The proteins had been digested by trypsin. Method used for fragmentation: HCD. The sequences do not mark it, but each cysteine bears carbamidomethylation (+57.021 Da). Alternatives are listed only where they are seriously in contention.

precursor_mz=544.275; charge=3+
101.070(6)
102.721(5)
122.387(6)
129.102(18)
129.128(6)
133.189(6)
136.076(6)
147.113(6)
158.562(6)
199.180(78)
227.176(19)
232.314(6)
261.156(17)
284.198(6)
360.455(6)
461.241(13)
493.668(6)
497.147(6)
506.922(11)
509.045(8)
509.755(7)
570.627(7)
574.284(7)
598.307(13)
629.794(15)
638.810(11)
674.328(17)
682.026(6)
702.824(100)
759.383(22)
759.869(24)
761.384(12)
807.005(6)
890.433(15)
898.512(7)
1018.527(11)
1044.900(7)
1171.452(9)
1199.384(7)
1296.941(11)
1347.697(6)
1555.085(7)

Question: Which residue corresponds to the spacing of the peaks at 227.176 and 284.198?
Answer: The spacing of 57.022 matches glycine (G), whose residue mass is 57.021.

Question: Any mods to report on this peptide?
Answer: None to report.

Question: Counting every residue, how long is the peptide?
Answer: It has 15 residues.

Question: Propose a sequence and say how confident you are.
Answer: LLGAEEKEYHAEGGK
Est. probability: 99%
Close rivals: none

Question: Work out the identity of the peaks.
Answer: y1-H2O at 129.10; Y immonium at 136.08; y1 at 147.11; a2 at 199.18; b2 at 227.18; y3 at 261.16; b3 at 284.20; y5 at 461.24; y9++ at 509.76; y10++ at 574.28; y11-H2O++ at 629.79; y13++ at 702.82

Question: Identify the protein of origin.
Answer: Epidermal growth factor receptor (EGFR, P00533), residues 861 to 875.